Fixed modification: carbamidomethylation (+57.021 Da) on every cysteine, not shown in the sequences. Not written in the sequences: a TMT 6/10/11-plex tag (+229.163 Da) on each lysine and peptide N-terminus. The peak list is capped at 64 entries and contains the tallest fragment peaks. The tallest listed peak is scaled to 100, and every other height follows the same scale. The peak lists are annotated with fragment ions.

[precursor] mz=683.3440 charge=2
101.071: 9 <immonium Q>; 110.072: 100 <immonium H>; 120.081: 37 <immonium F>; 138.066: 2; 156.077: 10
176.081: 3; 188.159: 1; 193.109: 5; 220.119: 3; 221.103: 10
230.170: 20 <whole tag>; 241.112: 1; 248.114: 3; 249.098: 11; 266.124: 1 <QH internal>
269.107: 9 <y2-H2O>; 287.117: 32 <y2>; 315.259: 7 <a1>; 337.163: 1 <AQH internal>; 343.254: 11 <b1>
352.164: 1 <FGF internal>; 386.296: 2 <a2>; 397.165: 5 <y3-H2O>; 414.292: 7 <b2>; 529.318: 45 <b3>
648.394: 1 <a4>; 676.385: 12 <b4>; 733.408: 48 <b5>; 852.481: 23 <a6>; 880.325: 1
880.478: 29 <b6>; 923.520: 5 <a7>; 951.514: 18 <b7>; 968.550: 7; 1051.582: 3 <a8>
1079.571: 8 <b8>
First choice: LADFGFAQHM [0.99]
Mods: only the fixed ones
Chemical formula: C60[13C]4H93N14[15N]O16S
Theoretical neutral mass: 1364.6750 Da
Backbone bonds with an ion: 8 of 9
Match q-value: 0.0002
Protein: Serine/threonine-protein kinase ULK3 (ULK3, Q6PHR2)
Order not shown by the fragments: H9-M10

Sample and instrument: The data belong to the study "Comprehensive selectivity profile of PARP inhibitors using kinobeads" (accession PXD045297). Source species: Homo sapiens. Sample conditions: material: lysate mix of HEK293, K-562, HepG2 cells and placenta; method: kinobeads pull-down, TMT labelled. Digestion of the proteins employed trypsin.